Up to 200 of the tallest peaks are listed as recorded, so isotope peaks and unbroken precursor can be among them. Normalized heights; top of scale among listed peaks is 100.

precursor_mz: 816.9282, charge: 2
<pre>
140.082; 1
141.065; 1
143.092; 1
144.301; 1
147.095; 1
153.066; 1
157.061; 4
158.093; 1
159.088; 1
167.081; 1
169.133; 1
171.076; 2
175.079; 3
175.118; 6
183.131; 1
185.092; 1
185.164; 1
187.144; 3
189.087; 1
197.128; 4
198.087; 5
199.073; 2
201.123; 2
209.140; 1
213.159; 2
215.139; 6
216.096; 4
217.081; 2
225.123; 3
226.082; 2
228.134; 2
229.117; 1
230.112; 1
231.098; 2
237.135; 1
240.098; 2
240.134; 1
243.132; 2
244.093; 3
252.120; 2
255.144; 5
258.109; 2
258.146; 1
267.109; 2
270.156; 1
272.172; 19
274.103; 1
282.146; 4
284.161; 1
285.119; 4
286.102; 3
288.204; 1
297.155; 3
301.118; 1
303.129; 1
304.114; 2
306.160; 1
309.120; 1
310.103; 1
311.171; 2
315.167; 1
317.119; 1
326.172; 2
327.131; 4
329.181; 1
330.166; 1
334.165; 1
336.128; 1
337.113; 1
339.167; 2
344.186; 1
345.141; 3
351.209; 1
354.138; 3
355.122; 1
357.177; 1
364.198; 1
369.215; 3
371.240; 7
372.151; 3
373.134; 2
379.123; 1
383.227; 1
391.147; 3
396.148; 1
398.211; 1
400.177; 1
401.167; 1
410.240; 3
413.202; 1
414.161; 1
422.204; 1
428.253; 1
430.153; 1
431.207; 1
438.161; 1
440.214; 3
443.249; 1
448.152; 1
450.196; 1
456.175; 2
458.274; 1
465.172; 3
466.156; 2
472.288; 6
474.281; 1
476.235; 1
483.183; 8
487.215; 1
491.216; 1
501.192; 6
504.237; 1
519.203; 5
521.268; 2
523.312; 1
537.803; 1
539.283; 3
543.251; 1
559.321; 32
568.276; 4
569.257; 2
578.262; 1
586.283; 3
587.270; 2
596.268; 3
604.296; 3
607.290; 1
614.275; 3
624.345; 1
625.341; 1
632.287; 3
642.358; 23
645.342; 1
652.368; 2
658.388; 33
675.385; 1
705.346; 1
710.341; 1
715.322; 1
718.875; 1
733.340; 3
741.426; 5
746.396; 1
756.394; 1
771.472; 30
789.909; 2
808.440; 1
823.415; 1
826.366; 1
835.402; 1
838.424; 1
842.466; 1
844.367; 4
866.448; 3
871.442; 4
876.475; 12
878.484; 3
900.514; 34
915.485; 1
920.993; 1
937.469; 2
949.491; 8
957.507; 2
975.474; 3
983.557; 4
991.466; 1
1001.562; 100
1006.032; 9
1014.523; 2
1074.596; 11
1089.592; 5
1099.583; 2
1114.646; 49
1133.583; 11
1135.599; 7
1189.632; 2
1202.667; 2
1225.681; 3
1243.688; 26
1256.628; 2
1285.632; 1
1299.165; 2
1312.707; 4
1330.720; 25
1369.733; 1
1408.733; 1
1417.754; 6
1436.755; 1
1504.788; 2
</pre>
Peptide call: GASSSEITEIVSTVPR, 0.99
Formula: C68H117N19O27; Mass error: +3.2 ppm; Explained intensity: 63%; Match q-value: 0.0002; Precursor neutral mass: 1631.842 Da
Matched peaks: 175.118 -> y1 +R; 272.172 -> y2 +P; 371.240 -> y3 +V; 472.288 -> y4 +T; 559.321 -> y5 +S; 658.388 -> y6 +V; 771.472 -> y7 +I; 900.514 -> y8 +E; 1001.562 -> y9 +T; 1114.646 -> y10 +I; 1243.688 -> y11 +E; 1330.720 -> y12 +S; 1417.754 -> y13 +S; 1504.788 -> y14 +S; 216.096 -> b3 +GAS; 303.129 -> b4 +S; 519.203 -> b6 +SE; 632.287 -> b7 +I; 733.340 -> b8 +T; 158.093 -> y1-NH3; 255.144 -> y2-NH3; 983.557 -> y9-H2O; 1225.681 -> y11-H2O; 1312.707 -> y12-H2O; 198.087 -> b3-H2O; 285.119 -> b4-H2O; 372.151 -> b5-H2O; 501.192 -> b6-H2O; 614.275 -> b7-H2O; 715.322 -> b8-H2O; 844.367 -> b9-H2O; 604.296 -> a7; 705.346 -> a8; 169.133 -> int(VP-CO); 171.076 -> int(ST-H2O); 185.164 -> int(IV-CO); 187.144 -> int(IT-CO); 189.087 -> int(ST); 197.128 -> int(VP); 199.073 -> int(SE-H2O); 201.123 -> int(TV); 213.159 -> int(IV); 215.139 -> int(IT); 217.081 -> int(SE); 225.123 -> int(EI-H2O); 231.098 -> int(TE); 243.132 -> int(EI); 286.102 -> int(SSE-H2O); 304.114 -> int(SSE); 330.166 -> int(SEI); 391.147 -> int(SSSE); 443.249 -> int(TEIV)

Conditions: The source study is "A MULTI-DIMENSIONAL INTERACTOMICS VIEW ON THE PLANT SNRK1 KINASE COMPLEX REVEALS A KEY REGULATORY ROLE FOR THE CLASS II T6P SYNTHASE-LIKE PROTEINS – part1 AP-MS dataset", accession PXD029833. The sample was sourced from Arabidopsis thaliana. Proteolysis: trypsin.